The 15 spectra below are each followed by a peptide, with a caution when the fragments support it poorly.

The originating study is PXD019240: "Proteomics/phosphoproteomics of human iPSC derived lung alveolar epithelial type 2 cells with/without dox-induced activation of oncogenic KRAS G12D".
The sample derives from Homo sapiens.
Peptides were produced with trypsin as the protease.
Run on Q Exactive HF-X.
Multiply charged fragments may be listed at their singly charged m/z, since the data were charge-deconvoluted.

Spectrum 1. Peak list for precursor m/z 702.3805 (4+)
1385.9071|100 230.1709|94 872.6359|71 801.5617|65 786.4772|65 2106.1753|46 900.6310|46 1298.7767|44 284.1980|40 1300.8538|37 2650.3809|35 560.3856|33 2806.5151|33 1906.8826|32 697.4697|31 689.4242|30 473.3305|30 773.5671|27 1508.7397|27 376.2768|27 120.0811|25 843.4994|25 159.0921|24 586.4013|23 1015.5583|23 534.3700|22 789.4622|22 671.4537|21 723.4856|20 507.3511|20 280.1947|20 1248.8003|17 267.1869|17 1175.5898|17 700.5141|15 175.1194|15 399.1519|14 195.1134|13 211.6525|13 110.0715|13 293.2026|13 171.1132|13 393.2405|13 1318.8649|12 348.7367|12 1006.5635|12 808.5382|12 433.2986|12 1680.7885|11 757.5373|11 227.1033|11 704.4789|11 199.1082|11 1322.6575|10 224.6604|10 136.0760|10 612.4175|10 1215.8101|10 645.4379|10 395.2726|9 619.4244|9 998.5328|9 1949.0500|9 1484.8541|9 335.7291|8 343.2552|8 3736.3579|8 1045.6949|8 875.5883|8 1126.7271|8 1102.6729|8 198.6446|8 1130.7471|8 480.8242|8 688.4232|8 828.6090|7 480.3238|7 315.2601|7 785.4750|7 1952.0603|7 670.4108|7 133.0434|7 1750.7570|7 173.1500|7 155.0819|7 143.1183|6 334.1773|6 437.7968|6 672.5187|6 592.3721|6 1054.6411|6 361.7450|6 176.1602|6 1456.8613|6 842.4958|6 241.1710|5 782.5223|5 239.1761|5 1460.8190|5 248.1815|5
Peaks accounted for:
- y1, 376.2768
- y2, 473.3305
- y4, 789.4622
- y6, 1015.5583
- y7, 1175.5898
- y8, 1322.6575
- y9, 1508.7397
- y11, 1680.7885
- y13, 1906.8826
- b1, 343.2552
- b2, 700.5141
- b3, 801.5617
- b4, 900.6310
- b6, 1126.7271
- b7++, 592.3721
- b8, 1298.7767
- b9, 1484.8541
- y6-NH3, 998.5328
- a1, 315.2601
- a2, 672.5187
- a3, 773.5671
- a4, 872.6359
- a9, 1456.8613
- precursor, 2806.5151
- int. PEGD, 399.1519
- imm F, 120.0811
- imm C(cam), 133.0434
- imm W, 159.0921
- whole tag, 230.1709
Peptide: [+229.1629]-LK[+229.1629]TVPEGDWFC[+57.0215]PEC[+57.0215]RPK[+229.1629] - near certain, 99%

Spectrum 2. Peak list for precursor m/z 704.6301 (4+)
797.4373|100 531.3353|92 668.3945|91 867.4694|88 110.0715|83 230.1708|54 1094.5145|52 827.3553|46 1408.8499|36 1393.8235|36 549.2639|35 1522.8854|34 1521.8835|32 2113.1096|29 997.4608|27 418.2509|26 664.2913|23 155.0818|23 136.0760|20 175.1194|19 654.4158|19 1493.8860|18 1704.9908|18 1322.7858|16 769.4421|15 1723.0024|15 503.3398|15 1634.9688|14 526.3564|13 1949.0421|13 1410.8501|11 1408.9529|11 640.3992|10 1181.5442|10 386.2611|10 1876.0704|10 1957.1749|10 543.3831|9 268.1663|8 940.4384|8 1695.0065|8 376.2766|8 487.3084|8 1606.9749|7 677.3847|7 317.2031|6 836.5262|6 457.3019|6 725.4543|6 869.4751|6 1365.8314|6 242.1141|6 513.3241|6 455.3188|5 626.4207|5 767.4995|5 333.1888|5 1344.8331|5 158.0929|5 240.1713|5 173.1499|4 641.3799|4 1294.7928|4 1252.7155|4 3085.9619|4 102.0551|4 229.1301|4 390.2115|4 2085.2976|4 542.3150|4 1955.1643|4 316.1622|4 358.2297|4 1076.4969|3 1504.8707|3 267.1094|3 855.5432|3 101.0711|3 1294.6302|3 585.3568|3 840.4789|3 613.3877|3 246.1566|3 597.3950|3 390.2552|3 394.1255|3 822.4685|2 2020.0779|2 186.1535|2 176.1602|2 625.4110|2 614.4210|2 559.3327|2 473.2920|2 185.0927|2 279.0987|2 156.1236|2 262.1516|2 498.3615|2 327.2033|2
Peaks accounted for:
- y1, 175.1194
- y2, 246.1566
- y3, 333.1888
- y5, 549.2639
- y6, 664.2913
- y7, 827.3553
- y8, 940.4384
- y9, 997.4608
- y10, 1094.5145
- y11, 1181.5442
- y12, 1294.6302
- b1, 317.2031
- b2, 418.2509
- b3, 531.3353
- b4, 668.3945
- b5, 797.4373
- b8, 1322.7858
- b9, 1393.8235
- b10, 1521.8835
- b11, 1634.9688
- b14, 1876.0704
- y1-NH3, 158.0929
- y2-NH3, 229.1301
- y3-NH3, 316.1622
- y10-H2O, 1076.4969
- b3-H2O, 513.3241
- a2, 390.2552
- a3, 503.3398
- a4, 640.3992
- a5, 769.4421
- a8, 1294.7928
- a9, 1365.8314
- a10, 1493.8860
- a11, 1606.9749
- int. PG, 155.0818
- int. SP, 185.0927
- int. SPG, 242.1141
- int. HE, 267.1094
- int. PGI, 268.1663
- int. YD, 279.0987
- int. YDD, 394.1255
- int. PK[+229.1629], 455.3188
- int. APK[+229.1629], 526.3564
- int. APK[+229.1629]A, 597.3950
- int. PK[+229.1629]AQ, 654.4158
- int. PK[+229.1629]AQL, 767.4995
- imm Q, 101.0711
- imm E, 102.0551
- imm H, 110.0715
- imm Y, 136.0760
- whole tag, 230.1708
- b10 iso1, 1522.8854
Peptide: [+229.1629]-STLHEAPK[+229.1629]AQLSPGIYDDTSAR - near certain, 99%

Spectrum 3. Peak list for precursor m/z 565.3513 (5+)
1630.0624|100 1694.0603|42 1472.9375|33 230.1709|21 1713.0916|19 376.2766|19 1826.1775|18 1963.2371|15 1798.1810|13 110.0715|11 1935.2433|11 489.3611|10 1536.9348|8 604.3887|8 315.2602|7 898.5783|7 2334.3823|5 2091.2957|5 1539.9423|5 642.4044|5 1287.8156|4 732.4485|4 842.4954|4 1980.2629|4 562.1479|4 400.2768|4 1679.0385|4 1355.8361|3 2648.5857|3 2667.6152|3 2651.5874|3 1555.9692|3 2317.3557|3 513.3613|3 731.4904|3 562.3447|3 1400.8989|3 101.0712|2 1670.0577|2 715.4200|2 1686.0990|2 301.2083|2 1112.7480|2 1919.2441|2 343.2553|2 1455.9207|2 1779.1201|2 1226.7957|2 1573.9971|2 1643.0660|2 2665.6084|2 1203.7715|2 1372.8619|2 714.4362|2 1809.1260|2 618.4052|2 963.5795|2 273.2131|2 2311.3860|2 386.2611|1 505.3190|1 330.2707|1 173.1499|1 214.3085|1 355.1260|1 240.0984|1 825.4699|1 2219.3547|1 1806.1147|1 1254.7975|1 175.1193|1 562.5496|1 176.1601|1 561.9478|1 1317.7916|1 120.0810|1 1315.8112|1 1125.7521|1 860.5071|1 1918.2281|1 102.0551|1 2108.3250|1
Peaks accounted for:
- y1, 376.2766
- y2, 489.3611
- y3, 604.3887
- y4, 732.4485
- y5, 860.5071
- b1, 301.2083
- b2, 400.2768
- b3, 513.3613
- b4, 642.4044
- b6, 1112.7480
- b7, 1226.7957
- b8, 1355.8361
- b9, 1713.0916
- b10, 1826.1775
- b11, 1963.2371
- b12, 2091.2957
- b13, 2219.3547
- b14, 2334.3823
- y4-H2O, 714.4362
- y4-NH3, 715.4200
- y5-H2O, 842.4954
- b14-NH3, 2317.3557
- a1, 273.2131
- a10, 1798.1810
- a11, 1935.2433
- precursor-NH3^5, 561.9478
- imm Q, 101.0712
- imm E, 102.0551
- imm H, 110.0715
- whole tag, 230.1709
Peptide: [+229.1629]-AVLEIK[+229.1629]NEK[+229.1629]LHQQDIK[+229.1629] - near certain, 99%

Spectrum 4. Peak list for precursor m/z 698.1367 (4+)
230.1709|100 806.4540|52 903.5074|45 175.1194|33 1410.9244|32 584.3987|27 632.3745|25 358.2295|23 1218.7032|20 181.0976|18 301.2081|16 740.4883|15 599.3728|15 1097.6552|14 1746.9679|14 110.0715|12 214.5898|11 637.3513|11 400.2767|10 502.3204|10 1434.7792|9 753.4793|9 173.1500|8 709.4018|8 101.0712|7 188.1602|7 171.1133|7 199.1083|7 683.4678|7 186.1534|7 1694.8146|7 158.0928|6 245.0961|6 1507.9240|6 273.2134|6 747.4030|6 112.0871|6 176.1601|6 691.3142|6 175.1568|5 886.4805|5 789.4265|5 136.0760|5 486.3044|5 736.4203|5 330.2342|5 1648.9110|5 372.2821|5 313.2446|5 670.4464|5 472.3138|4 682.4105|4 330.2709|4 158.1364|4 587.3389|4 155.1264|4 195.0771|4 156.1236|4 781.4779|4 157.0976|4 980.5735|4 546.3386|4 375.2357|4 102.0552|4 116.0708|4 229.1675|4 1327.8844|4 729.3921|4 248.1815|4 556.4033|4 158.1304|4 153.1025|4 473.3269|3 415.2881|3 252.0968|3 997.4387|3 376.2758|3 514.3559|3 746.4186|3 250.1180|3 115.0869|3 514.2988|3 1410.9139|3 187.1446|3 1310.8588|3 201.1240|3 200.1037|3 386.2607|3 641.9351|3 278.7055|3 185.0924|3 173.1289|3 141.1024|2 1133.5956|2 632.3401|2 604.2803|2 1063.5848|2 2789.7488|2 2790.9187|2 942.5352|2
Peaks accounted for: none
Peptide: no confident match

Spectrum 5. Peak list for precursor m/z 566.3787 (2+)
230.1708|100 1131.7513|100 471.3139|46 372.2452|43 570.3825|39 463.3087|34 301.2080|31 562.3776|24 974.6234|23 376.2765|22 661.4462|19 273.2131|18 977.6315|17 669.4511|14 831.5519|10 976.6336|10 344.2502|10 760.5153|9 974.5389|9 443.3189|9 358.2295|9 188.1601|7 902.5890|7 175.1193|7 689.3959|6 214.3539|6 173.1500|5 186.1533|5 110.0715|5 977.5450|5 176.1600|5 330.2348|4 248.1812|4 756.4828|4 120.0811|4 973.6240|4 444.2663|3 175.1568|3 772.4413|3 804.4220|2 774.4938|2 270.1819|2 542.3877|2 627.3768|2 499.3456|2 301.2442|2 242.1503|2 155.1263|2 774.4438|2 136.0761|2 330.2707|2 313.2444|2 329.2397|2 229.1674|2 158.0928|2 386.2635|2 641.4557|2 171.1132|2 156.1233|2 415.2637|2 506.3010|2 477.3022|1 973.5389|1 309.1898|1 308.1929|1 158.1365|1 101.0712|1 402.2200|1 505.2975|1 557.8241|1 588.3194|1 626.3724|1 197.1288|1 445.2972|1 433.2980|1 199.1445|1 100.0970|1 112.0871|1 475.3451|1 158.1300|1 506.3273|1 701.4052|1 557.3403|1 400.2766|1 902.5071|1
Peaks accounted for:
- y1, 376.2765
- y2, 463.3087
- y3, 562.3776
- y4, 661.4462
- y5, 760.5153
- y6, 831.5519
- b1, 301.2080
- b2, 372.2452
- b3, 471.3139
- b4, 570.3825
- b5, 669.4511
- b6, 756.4828
- y2-H2O, 445.2972
- a1, 273.2131
- a2, 344.2502
- a3, 443.3189
- a4, 542.3877
- a5, 641.4557
- precursor, 1131.7513
- int. AV, 171.1132
- int. VV, 199.1445
- int. AVV, 270.1819
- whole tag, 230.1708
Peptide: [+229.1629]-AAVVVSK[+229.1629] - very likely, 85% or something unlisted - long shot, 15%

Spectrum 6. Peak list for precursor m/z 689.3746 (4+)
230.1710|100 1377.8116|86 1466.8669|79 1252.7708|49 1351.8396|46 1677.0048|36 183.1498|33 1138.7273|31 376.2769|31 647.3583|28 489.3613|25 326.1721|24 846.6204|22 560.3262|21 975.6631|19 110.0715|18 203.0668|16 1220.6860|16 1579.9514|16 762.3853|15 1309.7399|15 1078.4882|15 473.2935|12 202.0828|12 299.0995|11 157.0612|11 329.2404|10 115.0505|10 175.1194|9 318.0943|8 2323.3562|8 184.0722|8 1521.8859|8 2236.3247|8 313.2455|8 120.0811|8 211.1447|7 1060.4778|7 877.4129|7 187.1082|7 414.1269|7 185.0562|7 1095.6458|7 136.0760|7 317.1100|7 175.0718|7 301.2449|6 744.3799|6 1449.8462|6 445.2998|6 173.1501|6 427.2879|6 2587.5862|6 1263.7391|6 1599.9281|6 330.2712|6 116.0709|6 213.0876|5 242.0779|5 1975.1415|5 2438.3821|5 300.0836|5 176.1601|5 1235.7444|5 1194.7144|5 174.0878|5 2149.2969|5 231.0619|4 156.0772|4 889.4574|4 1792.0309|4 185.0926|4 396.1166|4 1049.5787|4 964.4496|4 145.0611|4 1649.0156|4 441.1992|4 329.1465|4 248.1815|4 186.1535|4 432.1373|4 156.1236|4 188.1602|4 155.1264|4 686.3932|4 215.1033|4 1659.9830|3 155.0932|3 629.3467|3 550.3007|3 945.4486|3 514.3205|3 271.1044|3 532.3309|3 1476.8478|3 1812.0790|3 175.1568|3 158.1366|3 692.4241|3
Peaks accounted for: none
Peptide: not identified

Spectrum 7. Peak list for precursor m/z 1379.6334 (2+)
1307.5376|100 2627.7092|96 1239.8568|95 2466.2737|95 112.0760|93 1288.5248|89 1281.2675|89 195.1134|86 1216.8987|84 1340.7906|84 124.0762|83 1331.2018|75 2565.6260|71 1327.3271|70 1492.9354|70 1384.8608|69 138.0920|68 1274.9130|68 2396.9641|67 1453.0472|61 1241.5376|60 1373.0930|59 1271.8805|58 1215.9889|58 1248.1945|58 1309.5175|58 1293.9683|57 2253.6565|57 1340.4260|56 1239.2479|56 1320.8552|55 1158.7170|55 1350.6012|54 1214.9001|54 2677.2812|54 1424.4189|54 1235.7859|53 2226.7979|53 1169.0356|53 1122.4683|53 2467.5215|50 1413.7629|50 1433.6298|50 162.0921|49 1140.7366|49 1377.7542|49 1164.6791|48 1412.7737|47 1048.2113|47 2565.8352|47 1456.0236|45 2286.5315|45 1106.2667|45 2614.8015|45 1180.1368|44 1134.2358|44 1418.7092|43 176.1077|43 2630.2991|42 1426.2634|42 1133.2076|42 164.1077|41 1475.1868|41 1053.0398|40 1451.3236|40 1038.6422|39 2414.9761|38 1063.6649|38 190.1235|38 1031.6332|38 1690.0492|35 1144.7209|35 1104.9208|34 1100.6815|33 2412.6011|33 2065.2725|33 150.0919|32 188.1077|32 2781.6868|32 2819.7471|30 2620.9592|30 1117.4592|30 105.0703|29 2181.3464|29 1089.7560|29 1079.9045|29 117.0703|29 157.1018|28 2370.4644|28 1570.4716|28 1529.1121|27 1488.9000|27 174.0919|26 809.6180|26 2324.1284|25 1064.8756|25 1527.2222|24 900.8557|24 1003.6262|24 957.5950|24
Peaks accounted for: none
Peptide: none found

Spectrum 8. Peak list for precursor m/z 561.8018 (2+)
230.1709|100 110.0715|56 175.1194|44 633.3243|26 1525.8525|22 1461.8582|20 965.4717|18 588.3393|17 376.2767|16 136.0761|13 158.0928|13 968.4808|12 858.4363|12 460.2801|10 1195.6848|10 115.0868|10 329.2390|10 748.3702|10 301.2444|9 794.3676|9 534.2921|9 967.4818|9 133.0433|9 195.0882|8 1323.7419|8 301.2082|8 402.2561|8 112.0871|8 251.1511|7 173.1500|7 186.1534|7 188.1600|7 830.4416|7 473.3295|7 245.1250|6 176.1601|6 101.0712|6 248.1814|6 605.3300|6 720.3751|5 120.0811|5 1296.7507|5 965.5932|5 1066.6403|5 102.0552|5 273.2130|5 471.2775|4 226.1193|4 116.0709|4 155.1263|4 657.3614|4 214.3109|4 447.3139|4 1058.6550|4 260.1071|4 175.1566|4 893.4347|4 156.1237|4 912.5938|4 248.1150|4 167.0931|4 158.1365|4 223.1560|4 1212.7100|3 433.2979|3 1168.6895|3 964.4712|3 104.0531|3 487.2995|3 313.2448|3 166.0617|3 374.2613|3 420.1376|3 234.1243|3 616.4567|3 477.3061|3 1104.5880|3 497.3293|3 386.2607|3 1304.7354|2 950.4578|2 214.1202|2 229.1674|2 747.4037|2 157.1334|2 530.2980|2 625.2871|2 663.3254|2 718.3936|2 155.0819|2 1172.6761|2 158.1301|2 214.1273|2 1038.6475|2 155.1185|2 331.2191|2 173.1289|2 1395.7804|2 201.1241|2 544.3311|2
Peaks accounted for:
- y1, 175.1194
- y5, 663.3254
- y6, 794.3676
- b1, 329.2390
- b2, 460.2801
- b3, 588.3393
- b4, 748.3702
- y1-NH3, 158.0928
- y2-NH3, 245.1250
- a1, 301.2444
- a4, 720.3751
- imm Q, 101.0712
- imm M, 104.0531
- imm R-NH3, 112.0871
- imm C(cam), 133.0433
- whole tag, 230.1709
Peptide: [+229.1629]-VMQC[+57.0215]LSR - long shot, 35% or something unlisted - likely, 65%

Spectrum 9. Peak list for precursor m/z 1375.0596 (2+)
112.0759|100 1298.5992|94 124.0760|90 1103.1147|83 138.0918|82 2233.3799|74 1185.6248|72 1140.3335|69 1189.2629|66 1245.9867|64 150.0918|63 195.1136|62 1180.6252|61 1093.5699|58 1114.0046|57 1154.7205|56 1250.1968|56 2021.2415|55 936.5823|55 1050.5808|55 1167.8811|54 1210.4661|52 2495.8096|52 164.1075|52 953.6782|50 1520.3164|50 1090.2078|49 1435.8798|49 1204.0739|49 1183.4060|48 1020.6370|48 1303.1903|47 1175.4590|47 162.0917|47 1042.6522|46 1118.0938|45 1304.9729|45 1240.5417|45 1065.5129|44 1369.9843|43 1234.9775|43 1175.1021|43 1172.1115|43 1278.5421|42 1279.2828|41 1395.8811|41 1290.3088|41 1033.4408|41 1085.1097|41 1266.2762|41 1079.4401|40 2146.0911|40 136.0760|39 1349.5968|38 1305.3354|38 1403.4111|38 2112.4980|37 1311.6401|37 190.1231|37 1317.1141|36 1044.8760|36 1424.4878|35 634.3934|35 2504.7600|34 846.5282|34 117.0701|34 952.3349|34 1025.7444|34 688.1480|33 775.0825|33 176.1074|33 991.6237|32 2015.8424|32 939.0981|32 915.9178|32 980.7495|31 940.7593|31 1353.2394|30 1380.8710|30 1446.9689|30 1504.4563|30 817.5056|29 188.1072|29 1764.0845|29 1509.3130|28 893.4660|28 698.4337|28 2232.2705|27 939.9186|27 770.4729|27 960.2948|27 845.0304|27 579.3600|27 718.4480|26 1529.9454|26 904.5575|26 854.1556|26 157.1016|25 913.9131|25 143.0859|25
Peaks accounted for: none
Peptide: unknown

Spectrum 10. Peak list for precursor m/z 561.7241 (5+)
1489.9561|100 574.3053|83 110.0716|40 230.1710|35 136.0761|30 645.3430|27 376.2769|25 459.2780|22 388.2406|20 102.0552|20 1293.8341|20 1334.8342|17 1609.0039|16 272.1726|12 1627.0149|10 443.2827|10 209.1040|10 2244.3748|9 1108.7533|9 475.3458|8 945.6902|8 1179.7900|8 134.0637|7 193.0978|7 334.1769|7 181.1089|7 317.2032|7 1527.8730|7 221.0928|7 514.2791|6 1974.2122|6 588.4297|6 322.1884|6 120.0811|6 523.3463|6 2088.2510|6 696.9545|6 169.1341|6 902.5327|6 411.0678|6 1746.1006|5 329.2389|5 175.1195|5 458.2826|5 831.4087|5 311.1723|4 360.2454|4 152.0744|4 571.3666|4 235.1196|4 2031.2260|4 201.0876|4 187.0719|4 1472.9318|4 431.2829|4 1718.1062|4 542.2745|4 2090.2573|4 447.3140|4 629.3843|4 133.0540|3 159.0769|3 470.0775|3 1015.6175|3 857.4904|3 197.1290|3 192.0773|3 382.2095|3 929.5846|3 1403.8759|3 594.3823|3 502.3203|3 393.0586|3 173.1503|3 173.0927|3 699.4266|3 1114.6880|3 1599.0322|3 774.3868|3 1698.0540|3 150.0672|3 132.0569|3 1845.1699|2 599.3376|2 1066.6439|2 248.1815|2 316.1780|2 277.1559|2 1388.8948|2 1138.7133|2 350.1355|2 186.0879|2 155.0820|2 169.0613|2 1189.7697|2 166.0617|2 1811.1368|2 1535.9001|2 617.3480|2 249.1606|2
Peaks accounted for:
- y1, 376.2769
- y2, 475.3458
- y3, 588.4297
- y4, 945.6902
- y5, 1108.7533
- y6, 1179.7900
- y7, 1293.8341
- y8++, 696.9545
- y9, 1489.9561
- y10, 1627.0149
- y11, 1698.0540
- y12, 1811.1368
- y13, 1974.2122
- y14, 2031.2260
- b1, 317.2032
- b2, 388.2406
- b3, 459.2780
- b4, 574.3053
- b5, 645.3430
- b6, 774.3868
- b7, 831.4087
- y9-NH3, 1472.9318
- a2, 360.2454
- a3, 431.2829
- a5, 617.3480
- int. AD-CO, 159.0769
- int. PV-CO, 169.1341
- int. AE-CO, 173.0927
- int. AH-CO, 181.1089
- int. NA, 186.0879
- int. AD, 187.0719
- int. GY-CO, 193.0978
- int. PV, 197.1290
- int. AE, 201.0876
- int. AH, 209.1040
- int. GY, 221.0928
- int. HP, 235.1196
- int. YL-CO, 249.1606
- int. YL, 277.1559
- int. PVN, 311.1723
- int. LAH, 322.1884
- int. GYL, 334.1769
- int. EGY, 350.1355
- int. PVNA, 382.2095
- int. PVNAYK[+229.1629], 902.5327
- imm E, 102.0552
- imm H, 110.0716
- imm Y, 136.0761
- whole tag, 230.1710
Peptide: [+229.1629]-SAADAEGYLAHPVNAYK[+229.1629]LVK[+229.1629] - near certain, 99%

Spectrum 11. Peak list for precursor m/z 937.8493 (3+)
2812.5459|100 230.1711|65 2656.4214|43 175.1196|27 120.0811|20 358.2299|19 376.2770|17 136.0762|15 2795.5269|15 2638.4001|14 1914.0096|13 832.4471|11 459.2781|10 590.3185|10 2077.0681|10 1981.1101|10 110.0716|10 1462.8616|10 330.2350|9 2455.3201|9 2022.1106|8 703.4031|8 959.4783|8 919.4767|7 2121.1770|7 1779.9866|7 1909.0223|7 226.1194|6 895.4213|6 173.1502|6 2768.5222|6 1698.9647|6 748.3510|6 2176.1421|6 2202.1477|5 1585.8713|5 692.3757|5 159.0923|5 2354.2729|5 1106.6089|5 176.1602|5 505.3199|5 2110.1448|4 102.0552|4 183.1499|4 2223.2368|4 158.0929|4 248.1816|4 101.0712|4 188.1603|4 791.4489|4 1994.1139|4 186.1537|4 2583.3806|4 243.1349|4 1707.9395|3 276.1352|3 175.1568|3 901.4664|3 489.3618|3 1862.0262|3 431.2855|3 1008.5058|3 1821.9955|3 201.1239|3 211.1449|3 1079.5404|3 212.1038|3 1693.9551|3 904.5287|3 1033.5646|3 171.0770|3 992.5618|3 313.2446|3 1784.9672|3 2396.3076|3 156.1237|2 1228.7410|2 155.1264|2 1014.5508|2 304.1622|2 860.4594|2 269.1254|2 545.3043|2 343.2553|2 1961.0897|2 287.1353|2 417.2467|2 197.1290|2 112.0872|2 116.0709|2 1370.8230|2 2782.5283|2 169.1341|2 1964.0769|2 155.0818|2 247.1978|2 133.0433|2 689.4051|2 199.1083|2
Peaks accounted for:
- y1, 175.1196
- y2, 304.1622
- y3, 417.2467
- y4, 545.3043
- y5, 692.3757
- y6, 791.4489
- y7, 904.5287
- y10, 1462.8616
- y13, 1779.9866
- b1, 358.2299
- b2, 459.2781
- b3, 590.3185
- b4, 703.4031
- b5, 832.4471
- b6, 919.4767
- y1-NH3, 158.0929
- y2-NH3, 287.1353
- b6-H2O, 901.4664
- b7-H2O, 1014.5508
- a1, 330.2350
- a2, 431.2855
- imm Q, 101.0712
- imm E, 102.0552
- imm R-NH3, 112.0872
- imm F, 120.0811
- whole tag, 230.1711
Peptide: [+229.1629]-QTMLESLSTEK[+229.1629]NSLVFQLER - near certain, 99%

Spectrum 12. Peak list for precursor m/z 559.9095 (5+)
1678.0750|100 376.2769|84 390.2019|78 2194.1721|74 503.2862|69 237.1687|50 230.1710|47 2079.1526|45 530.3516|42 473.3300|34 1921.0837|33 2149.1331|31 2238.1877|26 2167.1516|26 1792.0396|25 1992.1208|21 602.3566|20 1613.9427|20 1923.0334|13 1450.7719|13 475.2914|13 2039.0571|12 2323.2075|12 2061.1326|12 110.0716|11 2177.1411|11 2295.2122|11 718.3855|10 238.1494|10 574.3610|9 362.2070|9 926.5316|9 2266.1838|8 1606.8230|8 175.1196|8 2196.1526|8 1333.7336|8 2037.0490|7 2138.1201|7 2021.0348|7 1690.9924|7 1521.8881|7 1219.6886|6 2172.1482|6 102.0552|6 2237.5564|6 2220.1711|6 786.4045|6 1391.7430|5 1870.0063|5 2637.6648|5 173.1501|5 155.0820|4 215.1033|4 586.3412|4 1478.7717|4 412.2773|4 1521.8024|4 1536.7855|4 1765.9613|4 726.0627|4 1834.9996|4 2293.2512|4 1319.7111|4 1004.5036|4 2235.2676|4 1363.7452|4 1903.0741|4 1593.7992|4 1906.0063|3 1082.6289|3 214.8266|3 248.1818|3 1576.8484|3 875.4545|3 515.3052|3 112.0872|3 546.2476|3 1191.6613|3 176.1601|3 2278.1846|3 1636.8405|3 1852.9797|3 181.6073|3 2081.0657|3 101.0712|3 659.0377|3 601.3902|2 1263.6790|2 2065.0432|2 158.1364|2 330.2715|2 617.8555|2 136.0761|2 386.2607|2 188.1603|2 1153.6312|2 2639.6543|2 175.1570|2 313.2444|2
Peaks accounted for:
- y1, 376.2769
- y2, 473.3300
- y2++, 237.1687
- y3, 530.3516
- y4, 601.3902
- y8, 926.5316
- y9, 1082.6289
- y10, 1219.6886
- y11, 1333.7336
- y12, 1690.9924
- y13, 1792.0396
- y14, 1921.0837
- y15, 1992.1208
- y16, 2079.1526
- y17, 2194.1721
- y18, 2293.2512
- b1, 390.2019
- b2, 503.2862
- b3, 602.3566
- b6, 875.4545
- b7, 1004.5036
- b10, 1576.8484
- b12, 1870.0063
- b15, 2138.1201
- b17, 2266.1838
- b18, 2323.2075
- y14-H2O, 1903.0741
- y16-H2O, 2061.1326
- b5-H2O, 786.4045
- b12-NH3, 1852.9797
- b16-H2O, 2177.1411
- a1, 362.2070
- a2, 475.2914
- a3, 574.3610
- a17, 2238.1877
- a18, 2295.2122
- int. PG, 155.0820
- int. VD, 215.1033
- imm E, 102.0552
- imm H, 110.0716
- imm R-NH3, 112.0872
- whole tag, 230.1710
Peptide: [+229.1629]-C[+57.0215]LVDSAETK[+229.1629]NHRPGNGAGPK[+229.1629] - near certain, 99%

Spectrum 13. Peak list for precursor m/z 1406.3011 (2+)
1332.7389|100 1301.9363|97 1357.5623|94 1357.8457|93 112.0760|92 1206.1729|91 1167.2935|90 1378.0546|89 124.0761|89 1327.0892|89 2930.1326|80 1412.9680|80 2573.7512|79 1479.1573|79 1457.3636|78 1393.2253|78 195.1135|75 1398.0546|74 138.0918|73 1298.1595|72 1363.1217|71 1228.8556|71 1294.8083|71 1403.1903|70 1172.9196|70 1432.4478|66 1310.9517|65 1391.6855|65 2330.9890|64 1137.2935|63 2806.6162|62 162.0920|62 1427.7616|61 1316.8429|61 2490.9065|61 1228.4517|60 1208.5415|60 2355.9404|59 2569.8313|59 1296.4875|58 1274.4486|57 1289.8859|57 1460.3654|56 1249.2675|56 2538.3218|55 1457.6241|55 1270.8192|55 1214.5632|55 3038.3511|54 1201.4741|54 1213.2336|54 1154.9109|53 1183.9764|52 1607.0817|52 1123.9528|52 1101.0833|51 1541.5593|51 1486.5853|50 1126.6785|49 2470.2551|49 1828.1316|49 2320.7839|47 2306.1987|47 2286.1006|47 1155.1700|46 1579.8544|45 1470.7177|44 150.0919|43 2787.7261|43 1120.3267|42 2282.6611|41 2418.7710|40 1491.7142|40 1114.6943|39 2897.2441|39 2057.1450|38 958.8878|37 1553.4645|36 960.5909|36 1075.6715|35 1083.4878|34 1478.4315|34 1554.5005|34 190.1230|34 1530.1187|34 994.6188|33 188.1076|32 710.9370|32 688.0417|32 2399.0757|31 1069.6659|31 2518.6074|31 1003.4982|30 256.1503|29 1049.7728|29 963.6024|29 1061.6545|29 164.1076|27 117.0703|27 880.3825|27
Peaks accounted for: none
Peptide: unassigned

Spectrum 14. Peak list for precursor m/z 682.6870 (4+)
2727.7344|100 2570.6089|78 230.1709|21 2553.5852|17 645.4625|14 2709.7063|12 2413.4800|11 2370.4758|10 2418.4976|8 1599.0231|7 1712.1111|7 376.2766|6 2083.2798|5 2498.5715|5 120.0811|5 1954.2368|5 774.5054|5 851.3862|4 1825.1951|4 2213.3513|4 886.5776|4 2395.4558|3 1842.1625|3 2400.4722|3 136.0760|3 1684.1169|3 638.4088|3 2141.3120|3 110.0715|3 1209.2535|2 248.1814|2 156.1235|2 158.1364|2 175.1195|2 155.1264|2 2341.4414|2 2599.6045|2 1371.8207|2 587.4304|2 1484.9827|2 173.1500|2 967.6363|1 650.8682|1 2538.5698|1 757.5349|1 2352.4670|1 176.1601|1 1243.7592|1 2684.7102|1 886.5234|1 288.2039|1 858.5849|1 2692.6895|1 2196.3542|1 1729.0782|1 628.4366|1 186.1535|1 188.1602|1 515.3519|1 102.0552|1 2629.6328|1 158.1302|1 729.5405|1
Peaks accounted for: none
Peptide: none found

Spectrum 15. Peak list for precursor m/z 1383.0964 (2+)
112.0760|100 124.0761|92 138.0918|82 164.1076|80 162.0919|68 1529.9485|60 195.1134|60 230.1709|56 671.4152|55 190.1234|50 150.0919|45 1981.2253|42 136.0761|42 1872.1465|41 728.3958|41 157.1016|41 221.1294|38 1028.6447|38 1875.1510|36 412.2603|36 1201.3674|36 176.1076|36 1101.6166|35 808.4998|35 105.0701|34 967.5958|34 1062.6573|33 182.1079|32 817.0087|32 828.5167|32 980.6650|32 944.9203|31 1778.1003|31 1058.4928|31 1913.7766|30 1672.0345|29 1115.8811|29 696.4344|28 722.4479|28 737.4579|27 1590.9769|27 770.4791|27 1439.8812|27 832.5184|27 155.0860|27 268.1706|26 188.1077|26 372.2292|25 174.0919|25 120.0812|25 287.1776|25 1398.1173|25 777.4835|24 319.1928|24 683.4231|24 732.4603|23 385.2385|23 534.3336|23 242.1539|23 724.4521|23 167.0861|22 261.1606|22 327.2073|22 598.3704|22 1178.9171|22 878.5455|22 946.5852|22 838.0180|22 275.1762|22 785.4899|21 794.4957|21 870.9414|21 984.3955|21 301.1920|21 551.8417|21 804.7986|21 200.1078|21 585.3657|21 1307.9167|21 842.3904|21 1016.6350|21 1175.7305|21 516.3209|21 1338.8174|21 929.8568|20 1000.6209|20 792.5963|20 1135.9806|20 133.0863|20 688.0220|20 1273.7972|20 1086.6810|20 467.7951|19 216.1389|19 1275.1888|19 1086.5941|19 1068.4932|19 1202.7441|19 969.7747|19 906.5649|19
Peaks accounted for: none
Peptide: unassigned